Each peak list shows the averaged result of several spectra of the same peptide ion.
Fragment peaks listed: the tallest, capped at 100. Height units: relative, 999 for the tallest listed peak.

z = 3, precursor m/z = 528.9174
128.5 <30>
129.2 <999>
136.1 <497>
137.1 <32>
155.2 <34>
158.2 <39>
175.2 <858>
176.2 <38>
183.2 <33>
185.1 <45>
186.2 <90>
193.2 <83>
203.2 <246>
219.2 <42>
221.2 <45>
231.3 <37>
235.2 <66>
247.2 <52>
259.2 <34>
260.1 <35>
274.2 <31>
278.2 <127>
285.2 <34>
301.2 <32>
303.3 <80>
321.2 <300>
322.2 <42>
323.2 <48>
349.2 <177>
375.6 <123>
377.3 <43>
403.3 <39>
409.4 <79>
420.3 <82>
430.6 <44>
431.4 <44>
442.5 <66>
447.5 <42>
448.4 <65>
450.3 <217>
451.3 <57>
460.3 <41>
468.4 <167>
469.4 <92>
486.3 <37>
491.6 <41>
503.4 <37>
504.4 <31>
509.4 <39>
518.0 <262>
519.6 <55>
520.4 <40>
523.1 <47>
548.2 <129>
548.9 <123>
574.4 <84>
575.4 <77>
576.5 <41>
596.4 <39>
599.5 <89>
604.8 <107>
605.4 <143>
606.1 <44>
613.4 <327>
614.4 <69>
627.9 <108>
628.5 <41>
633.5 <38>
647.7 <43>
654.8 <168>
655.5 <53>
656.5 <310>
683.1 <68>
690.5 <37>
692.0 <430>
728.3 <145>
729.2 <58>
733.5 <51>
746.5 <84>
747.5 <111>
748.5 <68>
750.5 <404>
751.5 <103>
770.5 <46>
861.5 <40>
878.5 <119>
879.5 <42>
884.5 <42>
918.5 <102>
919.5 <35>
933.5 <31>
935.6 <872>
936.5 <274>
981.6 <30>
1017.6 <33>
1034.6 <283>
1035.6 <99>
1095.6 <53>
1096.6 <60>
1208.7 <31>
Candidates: {"AMAGGYVGQHYFQR": "99%"}
Modified residues: none; Molecular formula: C71H101N21O19S; Theoretical neutral mass: 1583.7303 Da; Explained intensity: 53%; Backbone bonds with an ion: 12 of 13
Fragment ions: 175.2 (y1), 303.3 (y2), 450.3 (y3), 613.4 (y4), 750.5 (y5), 878.5 (y6), 935.6 (y7), 468.4 (y7 2+), 1034.6 (y8), 518.0 (y8 2+), 599.5 (y9 2+), 627.9 (y10 2+), 656.5 (y11 2+), 692.0 (y12 2+), 203.2 (b2), 274.2 (b3), 158.2 (y1-NH3), 285.2 (y2-H2O), 596.4 (y4-NH3), 733.5 (y5-NH3), 918.5 (y7-NH3), 185.1 (b2-H2O), 136.1 (Y immonium), 451.3 (y3 13C), 614.4 (y4 13C), 751.5 (y5 13C), 879.5 (y6 13C), 919.5 (y7-NH3 13C), 936.5 (y7 13C), 1035.6 (y8 13C)

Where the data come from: This one is from Zea mays. Fragmentation used: HCD. Low-resolution MS/MS; allow 0.5 m/z on fragment masses.